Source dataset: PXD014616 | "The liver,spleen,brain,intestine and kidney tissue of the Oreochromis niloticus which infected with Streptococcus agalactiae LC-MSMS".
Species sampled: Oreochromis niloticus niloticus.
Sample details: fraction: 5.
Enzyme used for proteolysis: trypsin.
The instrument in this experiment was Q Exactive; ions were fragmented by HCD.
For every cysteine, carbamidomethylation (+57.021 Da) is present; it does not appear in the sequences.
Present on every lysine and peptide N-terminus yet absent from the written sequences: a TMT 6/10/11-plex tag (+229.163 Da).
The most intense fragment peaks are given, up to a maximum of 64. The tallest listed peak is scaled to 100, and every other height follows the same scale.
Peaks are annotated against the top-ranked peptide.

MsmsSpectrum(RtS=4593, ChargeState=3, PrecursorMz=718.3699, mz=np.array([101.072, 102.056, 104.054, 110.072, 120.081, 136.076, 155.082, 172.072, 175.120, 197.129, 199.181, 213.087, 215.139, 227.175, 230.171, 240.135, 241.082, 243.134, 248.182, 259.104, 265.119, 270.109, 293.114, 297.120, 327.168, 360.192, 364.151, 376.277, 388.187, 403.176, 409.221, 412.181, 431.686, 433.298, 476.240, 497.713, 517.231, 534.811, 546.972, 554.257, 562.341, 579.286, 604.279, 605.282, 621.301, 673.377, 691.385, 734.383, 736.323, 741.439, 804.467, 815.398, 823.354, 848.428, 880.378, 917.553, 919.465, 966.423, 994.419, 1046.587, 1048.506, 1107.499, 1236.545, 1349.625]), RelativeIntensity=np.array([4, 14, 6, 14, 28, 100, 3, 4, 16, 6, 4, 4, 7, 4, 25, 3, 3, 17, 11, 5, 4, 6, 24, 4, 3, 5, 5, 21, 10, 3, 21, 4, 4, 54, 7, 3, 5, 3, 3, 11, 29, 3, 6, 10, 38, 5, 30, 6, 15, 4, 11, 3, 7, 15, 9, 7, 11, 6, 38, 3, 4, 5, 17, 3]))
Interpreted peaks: imm E = 102.056, imm M = 104.054, cleaved tag = 230.171, int SGN = 259.104, y1 = 376.277, y2 = 433.298, b2 = 476.240, y3 = 562.341, b3 = 605.282, y4-H2O = 673.377, y4 = 691.385, b4 = 736.323, y5 = 804.467, b5 = 823.354, b6 = 880.378, y6 = 917.553, a7 = 966.423, b7 = 994.419, y7 = 1046.587, b8 = 1107.499, b9 = 1236.545, b10 = 1349.625
Peptide call: MDEMSGNIELLEEGK (99%)
PTMs: only the fixed ones
Formula: C85[13C]8H155N19[15N]2O32S2
Monoisotopic mass: 2152.0798 Da
Precursor error: +3.8 ppm
Residues the ladder does not order: M1-D2